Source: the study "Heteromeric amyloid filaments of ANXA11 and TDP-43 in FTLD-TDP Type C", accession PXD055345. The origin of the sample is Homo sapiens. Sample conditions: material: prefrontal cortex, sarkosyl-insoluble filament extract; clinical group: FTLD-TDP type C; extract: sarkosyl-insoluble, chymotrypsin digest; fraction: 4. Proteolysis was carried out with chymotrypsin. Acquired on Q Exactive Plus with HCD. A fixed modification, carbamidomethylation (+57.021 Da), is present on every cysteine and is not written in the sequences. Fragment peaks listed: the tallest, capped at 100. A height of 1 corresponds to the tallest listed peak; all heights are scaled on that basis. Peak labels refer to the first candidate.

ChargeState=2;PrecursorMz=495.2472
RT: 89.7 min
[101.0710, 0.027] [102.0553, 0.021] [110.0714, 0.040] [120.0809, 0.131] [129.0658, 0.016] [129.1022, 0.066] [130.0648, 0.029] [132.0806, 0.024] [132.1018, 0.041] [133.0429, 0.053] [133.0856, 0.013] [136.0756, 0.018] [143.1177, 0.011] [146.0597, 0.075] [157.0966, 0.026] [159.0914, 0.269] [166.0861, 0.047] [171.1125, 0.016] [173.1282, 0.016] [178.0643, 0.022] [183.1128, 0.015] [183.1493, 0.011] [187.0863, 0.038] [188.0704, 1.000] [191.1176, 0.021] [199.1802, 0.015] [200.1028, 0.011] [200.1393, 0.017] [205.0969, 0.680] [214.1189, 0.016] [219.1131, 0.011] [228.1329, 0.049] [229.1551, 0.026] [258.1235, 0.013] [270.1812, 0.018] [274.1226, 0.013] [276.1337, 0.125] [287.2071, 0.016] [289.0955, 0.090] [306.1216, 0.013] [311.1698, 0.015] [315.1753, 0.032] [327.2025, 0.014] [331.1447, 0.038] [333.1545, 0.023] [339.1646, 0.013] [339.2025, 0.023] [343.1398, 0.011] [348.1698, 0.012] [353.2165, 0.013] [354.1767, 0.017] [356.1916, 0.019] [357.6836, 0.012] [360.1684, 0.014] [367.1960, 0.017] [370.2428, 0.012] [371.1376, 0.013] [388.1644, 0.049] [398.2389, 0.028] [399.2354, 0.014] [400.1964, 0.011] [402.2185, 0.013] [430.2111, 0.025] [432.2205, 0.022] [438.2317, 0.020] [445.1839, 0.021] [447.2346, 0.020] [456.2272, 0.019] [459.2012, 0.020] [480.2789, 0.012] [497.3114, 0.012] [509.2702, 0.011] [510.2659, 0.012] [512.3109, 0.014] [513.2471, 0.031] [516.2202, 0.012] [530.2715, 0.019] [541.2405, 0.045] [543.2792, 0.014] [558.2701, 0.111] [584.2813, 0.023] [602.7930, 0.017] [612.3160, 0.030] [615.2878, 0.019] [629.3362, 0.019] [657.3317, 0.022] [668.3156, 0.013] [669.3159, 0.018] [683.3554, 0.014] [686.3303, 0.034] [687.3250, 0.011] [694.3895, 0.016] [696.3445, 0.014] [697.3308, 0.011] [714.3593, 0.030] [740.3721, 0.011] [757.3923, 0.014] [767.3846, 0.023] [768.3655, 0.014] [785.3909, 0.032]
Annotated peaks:
- 205.0969: y1
- 276.1337: y2
- 333.1545: y3
- 432.2205: y4
- 157.0966: b2
- 270.1812: b3
- 430.2111: b4
- 558.2701: b5
- 657.3317: b6
- 714.3593: b7
- 785.3909: b8
- 187.0863: y1-H2O
- 258.1235: y2-H2O
- 541.2405: b5-NH3
- 696.3445: b7-H2O
- 697.3308: b7-NH3
- 767.3846: b8-H2O
- 768.3655: b8-NH3
- 129.1022: a2
- 402.2185: a4
- 530.2715: a5
- 228.1329: int VGA
- 331.1447: int GLC
- 356.1916: int QVGA
- 388.1644: int CQV
- 445.1839: int CQVG
- 459.2012: int GLCQ
- 101.0710: imm(Q)
- 133.0429: imm(C(cam))
- 159.0914: imm(W)
Interpretation: VGLCQVGAW - high, 99%
PTMs: only the fixed ones; Formula: C44H68N12O12S; Calculated monoisotopic mass: 988.4800 Da; Precursor mass error: -0.2 ppm; Cleavages seen: 7 of 8; From protein: Cytoplasmic dynein 1 heavy chain 1 (DYNC1H1, Q14204); Protein's organism: Homo sapiens; Observed mass: 988.480 Da; Residues the ladder does not order: V1-G2